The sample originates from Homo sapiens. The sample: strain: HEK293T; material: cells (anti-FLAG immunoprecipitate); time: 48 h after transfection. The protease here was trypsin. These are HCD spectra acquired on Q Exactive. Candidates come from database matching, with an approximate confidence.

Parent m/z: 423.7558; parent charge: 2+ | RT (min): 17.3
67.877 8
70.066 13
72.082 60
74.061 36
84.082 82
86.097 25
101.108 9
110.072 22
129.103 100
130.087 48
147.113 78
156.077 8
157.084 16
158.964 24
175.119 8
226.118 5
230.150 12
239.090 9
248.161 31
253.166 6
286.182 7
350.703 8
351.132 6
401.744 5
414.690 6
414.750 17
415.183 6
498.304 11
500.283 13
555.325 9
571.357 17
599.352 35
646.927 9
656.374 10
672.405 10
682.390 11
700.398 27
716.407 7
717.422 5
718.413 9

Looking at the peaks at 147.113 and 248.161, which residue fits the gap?
gap=101.048; residue=threonine (T); residue mass=101.048

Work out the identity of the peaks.
y1 (147.113), y2 (248.161), b4 (500.283), b5 (599.352), b6 (700.398), b6^2 (350.703), y1-18 (129.103), y1-17 (130.087), y2-18 (230.150), b2-17 (253.166), b6-18 (682.390), a5 (571.357), a6 (672.405), precursor-18^2 (414.750), imm(V) (72.082), imm(T) (74.061), imm(K-17) (84.082), imm(L/I) (86.097), imm(K) (101.108)

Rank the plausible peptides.
LRETVTK, strong, 90%

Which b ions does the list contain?
b4, b5 and b6.